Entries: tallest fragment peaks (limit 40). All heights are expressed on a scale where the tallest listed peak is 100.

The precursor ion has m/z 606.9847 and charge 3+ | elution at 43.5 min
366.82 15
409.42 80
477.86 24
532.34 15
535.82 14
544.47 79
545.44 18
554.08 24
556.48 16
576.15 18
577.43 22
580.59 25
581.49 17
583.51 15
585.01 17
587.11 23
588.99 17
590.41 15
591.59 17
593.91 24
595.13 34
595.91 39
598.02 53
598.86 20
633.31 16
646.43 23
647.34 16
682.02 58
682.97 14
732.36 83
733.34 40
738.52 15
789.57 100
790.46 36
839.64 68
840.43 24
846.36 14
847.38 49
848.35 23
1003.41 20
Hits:
  IQNFKNNLDPDLPYK (prob. 90%)
PTMs: none
Explained intensity: 36%
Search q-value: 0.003
Protein match: Dehydrogenase/reductase SDR family member 7 (Dhrs7, Q9CXR1)
Residues: 317-331
Taxon: Mus musculus
Precursor neutral mass: 1817.932 Da
Labelled peaks:
366.82: y6^2
477.86: b8-18^2
544.47: b9^2
595.13: y10^2
732.36: y6
733.34: y6 isotope
789.57: y13^2
847.38: y7
848.35: y7 isotope

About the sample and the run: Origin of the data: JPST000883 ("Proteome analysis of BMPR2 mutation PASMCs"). The sample was taken from Mus musculus. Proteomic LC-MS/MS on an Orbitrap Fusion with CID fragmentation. Recorded for this sample: material: pulmonary artery smooth muscle cells; genotype: BMPR2 mutant, PERK conditional knockout; treatment: hypoxia. Digestion enzyme: trypsin. Data were collected on Orbitrap Fusion ETD. The fragment scans are low resolution (about ±0.5 m/z).